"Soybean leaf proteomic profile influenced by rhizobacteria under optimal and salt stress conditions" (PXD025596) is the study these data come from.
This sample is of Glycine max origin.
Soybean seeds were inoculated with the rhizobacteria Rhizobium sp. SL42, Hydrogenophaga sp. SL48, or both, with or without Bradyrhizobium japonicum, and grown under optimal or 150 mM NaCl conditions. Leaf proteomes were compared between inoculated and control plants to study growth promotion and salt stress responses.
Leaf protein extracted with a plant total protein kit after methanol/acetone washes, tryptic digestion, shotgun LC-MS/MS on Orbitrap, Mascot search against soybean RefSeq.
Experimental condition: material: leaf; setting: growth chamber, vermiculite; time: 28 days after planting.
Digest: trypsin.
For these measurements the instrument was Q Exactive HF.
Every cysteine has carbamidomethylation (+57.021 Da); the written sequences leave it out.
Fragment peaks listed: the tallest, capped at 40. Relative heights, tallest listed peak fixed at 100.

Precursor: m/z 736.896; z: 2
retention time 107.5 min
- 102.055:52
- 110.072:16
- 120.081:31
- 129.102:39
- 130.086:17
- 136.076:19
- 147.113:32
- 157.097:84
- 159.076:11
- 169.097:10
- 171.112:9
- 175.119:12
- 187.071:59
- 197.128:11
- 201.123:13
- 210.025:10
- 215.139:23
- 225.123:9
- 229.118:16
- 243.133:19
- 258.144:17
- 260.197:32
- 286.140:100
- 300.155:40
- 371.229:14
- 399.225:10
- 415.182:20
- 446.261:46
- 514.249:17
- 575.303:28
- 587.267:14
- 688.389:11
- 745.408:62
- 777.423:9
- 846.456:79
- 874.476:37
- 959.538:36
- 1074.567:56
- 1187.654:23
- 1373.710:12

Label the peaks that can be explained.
{"y1+ +K": 147.11, "y2+ +I": 260.20, "y4+ +GE": 446.26, "y5+ +E": 575.30, "y6+ +L": 688.39, "y7+ +G": 745.41, "y8+ +T": 846.46, "y9+ +L": 959.54, "y10+ +D": 1074.57, "y11+ +L": 1187.65, "y13+ +GE": 1373.71, "b2+ +VG": 157.10, "b3+ +E": 286.14, "b4+ +L": 399.23, "b5+ +D": 514.25, "y1-NH3+": 130.09, "y3-H2O+": 371.23, "a2+": 129.10, "a3+": 258.14, "int. TG": 159.08, "int. GL": 171.11, "int. GE": 187.07, "int. LT-H2O": 197.13, "int. LD-CO": 201.12, "int. LT": 215.14, "int. EL-H2O": 225.12, "int. LD": 229.12, "int. EL": 243.13, "int. GEL": 300.16, "int. GELD": 415.18, "imm(E)": 102.06}

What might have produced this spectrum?
VGELDLTGLEGEIK (secure, 99%)

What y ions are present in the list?
y1, y2, y4, y5, y6, y7, y8, y9, y10, y11 and y13.